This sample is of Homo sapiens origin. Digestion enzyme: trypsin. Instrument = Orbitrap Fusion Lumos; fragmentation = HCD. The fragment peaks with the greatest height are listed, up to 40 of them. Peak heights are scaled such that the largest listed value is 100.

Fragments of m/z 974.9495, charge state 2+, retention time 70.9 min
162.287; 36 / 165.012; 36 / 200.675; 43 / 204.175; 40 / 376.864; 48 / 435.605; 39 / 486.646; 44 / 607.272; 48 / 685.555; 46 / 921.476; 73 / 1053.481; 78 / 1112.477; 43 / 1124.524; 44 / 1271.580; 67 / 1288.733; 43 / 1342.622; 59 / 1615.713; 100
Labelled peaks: 607.272 -> b5, 1053.481 -> y10, 1112.477 -> b10, 1124.524 -> y11, 1271.580 -> y12, 1342.622 -> y13, 1615.713 -> y16
Proposed sequence: (+57.02)-LYGSEAFATDFQDSAAAK
Conf.: 35%
Neutral mass: 1947.884 Da